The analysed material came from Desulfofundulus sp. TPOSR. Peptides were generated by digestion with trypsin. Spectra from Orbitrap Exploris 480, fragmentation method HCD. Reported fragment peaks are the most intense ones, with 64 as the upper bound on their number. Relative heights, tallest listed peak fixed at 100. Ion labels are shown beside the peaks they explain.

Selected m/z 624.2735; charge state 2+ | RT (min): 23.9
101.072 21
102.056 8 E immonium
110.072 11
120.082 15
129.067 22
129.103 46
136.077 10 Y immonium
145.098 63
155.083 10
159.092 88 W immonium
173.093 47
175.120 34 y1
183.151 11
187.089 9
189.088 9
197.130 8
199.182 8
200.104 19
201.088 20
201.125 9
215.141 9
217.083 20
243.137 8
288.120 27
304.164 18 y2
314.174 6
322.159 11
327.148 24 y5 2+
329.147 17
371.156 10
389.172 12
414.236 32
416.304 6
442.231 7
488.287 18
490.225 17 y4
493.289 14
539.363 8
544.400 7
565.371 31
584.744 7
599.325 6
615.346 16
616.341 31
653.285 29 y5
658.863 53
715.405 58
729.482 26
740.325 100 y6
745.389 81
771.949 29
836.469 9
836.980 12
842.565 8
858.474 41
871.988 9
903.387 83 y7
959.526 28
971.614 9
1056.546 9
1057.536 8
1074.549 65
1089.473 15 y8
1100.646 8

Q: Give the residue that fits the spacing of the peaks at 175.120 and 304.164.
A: The gap comes to 129.044. The residue that fits is glutamate (E), residue mass 129.043.

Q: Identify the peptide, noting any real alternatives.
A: GTWYSYGEER (99%)

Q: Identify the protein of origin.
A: Protein RecA (recA, A0A6N7IUR8, Desulfofundulus thermobenzoicus), residues 287 to 296 (other genes whose proteins hold it: 1).

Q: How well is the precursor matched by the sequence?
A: Expected m/z 624.2700; deviation +5.6 ppm.